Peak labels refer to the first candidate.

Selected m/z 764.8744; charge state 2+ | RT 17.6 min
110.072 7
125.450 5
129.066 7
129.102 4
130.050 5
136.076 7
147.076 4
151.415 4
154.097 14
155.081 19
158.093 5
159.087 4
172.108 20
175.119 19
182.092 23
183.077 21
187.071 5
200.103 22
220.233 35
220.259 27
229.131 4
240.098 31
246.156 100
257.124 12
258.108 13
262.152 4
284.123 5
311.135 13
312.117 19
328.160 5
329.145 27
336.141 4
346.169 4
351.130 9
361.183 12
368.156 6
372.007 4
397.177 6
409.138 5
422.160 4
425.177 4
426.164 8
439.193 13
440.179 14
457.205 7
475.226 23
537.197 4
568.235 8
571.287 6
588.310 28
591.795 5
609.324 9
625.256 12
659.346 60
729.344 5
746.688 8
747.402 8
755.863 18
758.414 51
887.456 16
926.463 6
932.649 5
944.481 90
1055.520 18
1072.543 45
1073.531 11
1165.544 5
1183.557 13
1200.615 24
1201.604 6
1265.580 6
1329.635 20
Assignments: 175.119 (y(1)); 246.156 (y(2)); 361.183 (y(3)); 475.226 (y(4)); 588.310 (y(5)); 659.346 (y(6)); 758.414 (y(7)); 887.456 (y(8)); 944.481 (y(9)); 1072.543 (y(10)); 1329.635 (y(12)); 200.103 (b(2)); 329.145 (b(3)); 457.205 (b(4)); 158.093 (y(1)-NH3); 229.131 (y(2)-NH3); 571.287 (y(5)-NH3); 926.463 (y(9)-H2O); 1055.520 (y(10)-NH3); 591.795 (y(11)-H2O++); 182.092 (b(2)-H2O); 183.077 (b(2)-NH3); 311.135 (b(3)-H2O); 312.117 (b(3)-NH3); 439.193 (b(4)-H2O); 440.179 (b(4)-NH3); 568.235 (b(5)-NH3); 625.256 (b(6)-NH3); 1265.580 (b(12)-H2O); 172.108 (a(2)); 755.863 (precursor-H2O++); 187.071 (GE internal); 240.098 (EQ-H2O internal); 257.124 (QQ internal); 258.108 (EQ internal)
Sequence: QAEQQGEVALNDAR [99%]
PTMs: none | Elemental formula: C61H101N21O25 | Theoretical neutral mass: 1527.7277 Da | Explained intensity: 72% | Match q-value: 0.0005 | Observed mass: 1527.734 Da | Termini: one end was not made by the enzyme | Order taken from the database: Q1-A2

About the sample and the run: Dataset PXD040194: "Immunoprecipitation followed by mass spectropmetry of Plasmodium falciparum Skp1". The sample is from Plasmodium falciparum 3D7. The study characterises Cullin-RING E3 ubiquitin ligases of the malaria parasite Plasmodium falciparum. Enzyme: trypsin. Measured on Q Exactive HF (HCD).